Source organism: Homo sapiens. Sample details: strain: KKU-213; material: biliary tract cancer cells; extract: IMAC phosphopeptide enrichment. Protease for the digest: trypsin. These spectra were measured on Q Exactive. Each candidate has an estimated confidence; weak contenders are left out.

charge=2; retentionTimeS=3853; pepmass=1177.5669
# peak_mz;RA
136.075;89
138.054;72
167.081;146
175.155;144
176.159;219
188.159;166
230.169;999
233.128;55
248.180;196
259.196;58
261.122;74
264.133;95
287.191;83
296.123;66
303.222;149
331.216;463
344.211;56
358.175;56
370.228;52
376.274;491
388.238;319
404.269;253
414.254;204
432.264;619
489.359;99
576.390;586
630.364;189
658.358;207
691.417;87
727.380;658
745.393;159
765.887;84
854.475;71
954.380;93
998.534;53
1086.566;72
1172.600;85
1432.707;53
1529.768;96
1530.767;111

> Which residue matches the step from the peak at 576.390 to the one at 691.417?
Here the gap is 115.027, a match for aspartate (D) with its residue mass of 115.027.

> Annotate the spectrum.
y1 at 376.274; y2 at 489.359; y3 at 576.390; y4 at 691.417; y5 at 854.475; y7 at 998.534; y9 at 1172.600; y11 at 1432.707; y12 at 1529.768; b1 at 331.216; b2 at 432.264; b4 at 658.358; b2-H2O at 414.254; b5-H3PO4 at 727.380; a1 at 303.222; a2 at 404.269; a4 at 630.364; PY-CO internal at 233.128; PY internal at 261.122; PPY internal at 358.175; Imm-Y at 136.075; cleaved tag at 230.169; y12 isotope at 1530.767

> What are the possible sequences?
(tmt)-TTPES(ph)PPYSSGSYDSIK(tmt), probable, 95%

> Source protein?
Nucleolar protein 4-like (NOL4L, Q96MY1), residues 126 to 142.

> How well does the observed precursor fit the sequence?
Theoretical m/z = 1177.5639, thus error = +2.6 ppm.

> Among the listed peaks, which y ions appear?
y1, y2, y3, y4, y5, y7, y9, y11 and y12.

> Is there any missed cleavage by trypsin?
It has none.